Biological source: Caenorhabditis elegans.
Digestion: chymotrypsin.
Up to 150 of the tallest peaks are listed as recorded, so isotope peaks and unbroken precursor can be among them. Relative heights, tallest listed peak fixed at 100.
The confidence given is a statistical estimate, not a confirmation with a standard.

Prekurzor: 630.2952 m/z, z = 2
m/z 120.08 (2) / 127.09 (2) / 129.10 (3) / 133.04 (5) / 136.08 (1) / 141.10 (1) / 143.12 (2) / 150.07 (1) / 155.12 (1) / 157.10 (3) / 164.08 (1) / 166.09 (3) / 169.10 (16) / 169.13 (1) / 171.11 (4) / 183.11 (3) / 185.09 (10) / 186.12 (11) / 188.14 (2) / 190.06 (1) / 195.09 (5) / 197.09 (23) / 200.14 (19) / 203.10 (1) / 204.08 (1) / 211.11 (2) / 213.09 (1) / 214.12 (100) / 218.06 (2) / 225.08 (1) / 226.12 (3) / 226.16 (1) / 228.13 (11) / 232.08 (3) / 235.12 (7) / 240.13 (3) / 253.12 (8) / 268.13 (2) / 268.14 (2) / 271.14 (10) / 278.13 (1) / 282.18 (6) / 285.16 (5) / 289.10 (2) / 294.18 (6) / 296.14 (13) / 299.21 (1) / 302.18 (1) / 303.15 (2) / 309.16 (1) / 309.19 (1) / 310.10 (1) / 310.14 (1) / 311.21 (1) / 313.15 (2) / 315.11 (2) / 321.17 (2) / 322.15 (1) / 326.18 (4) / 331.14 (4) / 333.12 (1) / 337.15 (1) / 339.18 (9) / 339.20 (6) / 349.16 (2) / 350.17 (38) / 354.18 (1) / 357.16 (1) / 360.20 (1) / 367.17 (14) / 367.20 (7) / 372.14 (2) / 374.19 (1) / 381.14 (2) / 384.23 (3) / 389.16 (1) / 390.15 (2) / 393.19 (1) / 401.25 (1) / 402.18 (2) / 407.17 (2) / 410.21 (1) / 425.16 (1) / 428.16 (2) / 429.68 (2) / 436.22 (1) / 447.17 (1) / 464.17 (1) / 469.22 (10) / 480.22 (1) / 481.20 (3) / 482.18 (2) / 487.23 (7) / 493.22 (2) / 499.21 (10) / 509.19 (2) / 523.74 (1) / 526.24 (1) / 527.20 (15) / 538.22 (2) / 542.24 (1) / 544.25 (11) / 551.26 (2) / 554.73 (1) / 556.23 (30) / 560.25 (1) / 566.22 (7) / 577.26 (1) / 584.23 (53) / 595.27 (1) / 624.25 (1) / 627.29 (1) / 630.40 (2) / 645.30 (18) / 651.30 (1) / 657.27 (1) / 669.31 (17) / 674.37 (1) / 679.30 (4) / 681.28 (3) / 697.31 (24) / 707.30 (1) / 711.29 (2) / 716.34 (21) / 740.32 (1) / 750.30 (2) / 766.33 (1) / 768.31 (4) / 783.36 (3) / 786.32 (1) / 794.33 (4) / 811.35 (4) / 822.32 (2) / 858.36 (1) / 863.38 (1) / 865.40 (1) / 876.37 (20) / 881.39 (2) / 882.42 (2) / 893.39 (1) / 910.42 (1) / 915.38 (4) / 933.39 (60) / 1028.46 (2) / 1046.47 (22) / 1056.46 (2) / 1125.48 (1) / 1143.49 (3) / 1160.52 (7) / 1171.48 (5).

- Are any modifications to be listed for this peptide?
  Yes. Modification(s): carbamidomethylation on C5.

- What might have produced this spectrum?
  * VNLGC(cam)ATGHPSF (near certain)

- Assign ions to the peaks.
  y1 166.09
y2 253.12
y3 350.17
y4 487.23
y6 645.30
y8 876.37
y9 933.39
y10 1046.47
y10^2 523.74
y11 1160.52
b2 214.12
b4 384.23
b5 544.25
b7 716.34
b9 910.42
y4-18 469.22
y6-18 627.29
y8-18 858.36
y8-18^2 429.68
y9-18 915.38
y10-18 1028.46
y11-17 1143.49
b2-17 197.09
b3-18 309.19
b4-17 367.20
b5-18 526.24
b9-17 893.39
a2 186.12
a3 299.21
a9 882.42
internal-LG-28 143.12
internal-PS-28 157.10
internal-LG 171.11
internal-PS 185.09
internal-GC(cam)-28 190.06
internal-GH 195.09
internal-NL-28 200.14
internal-C(cam)A-28 204.08
internal-GC(cam) 218.06
internal-NL 228.13
internal-C(cam)A 232.08
internal-HP 235.12
internal-TGH-18 278.13
internal-NLG 285.16
internal-GC(cam)A 289.10
internal-TGH 296.14
internal-C(cam)AT-18 315.11
internal-HPS 322.15
internal-LGC(cam) 331.14
internal-C(cam)AT 333.12
internal-ATGH 367.17
internal-GC(cam)AT 390.15
internal-TGHP 393.19
internal-LGC(cam)A 402.18
F immonium 120.08
C(cam) immonium 133.04

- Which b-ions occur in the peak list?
  b2, b4, b5, b7 and b9.

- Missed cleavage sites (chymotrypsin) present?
  The enzyme failed to cut after L3, giving a count of 1.